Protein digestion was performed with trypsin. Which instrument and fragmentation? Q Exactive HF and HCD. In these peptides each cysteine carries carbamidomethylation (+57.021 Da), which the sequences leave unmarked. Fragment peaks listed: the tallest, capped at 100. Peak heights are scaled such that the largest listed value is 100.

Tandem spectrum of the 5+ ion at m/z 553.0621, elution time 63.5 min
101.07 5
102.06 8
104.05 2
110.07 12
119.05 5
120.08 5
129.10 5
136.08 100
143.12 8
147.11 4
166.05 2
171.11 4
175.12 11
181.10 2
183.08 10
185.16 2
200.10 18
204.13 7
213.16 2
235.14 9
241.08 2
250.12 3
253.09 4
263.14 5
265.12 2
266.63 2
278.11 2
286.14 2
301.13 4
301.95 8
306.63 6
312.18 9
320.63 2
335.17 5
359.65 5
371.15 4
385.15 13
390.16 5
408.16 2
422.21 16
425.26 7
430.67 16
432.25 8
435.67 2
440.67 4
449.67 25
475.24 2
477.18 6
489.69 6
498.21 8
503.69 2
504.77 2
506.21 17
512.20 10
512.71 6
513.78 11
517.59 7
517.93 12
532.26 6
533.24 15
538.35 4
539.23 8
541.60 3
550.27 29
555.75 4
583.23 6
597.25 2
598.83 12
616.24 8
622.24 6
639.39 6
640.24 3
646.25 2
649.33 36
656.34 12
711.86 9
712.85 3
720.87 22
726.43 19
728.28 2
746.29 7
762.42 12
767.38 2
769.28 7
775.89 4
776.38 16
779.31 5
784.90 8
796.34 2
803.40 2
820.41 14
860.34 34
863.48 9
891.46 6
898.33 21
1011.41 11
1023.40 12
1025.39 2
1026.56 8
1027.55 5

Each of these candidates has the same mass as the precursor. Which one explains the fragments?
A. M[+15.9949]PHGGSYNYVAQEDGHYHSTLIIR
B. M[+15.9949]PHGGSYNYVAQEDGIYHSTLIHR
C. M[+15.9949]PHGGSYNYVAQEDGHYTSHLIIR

M[+15.9949]PHGGSYNYVAQEDGIYHSTLIHR, labeled B. Tally of matched b and y ions: 13 for A, 22 for B and 13 for C.

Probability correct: 99%
Peak assignments: 101.07 is Imm-Q | 102.06 is Imm-E | 104.05 is Imm-M | 110.07 is Imm-H | 136.08 is Imm-Y | 143.12 is int VA-CO | 171.11 is int VA | 175.12 is y1 | 181.10 is b2-CH4SO | 200.10 is int AQ | 235.14 is int YV-CO | 250.12 is int YN-CO | 263.14 is int YV | 278.11 is int YN | 286.14 is int DGI | 301.13 is int YH | 312.18 is y2 | 425.26 is y3 | 430.67 is b8++ | 432.25 is y7++ | 503.69 is b9-NH3++ | 504.77 is y8-H2O++ | 512.20 is b9++ | 513.78 is y8++ | 538.35 is y4 | 583.23 is b6 | 597.25 is b11++ | 598.83 is y10++ | 639.39 is y5 | 656.34 is y11++ | 711.86 is y12-H2O++ | 720.87 is y12++ | 726.43 is y6 | 728.28 is b7-H2O | 746.29 is b7 | 775.89 is y13-H2O++ | 776.38 is y13-NH3++ | 784.90 is y13++ | 796.34 is b8-CH4SO | 820.41 is y14++ | 860.34 is b8 | 863.48 is y7 | 1023.40 is b9 | 1026.56 is y8
Likely also present: DHHSYEELVQSMGK/3 at m/z 553.92, with 147.11 is y1 | 204.13 is y2 | 253.09 is b2 | 335.17 is y3 | 422.21 is y4 | 477.18 is b4 | 550.27 is y5 | 649.33 is y6 | 762.42 is y7 | 891.46 is y8 | 898.33 is b7 | 1011.41 is b8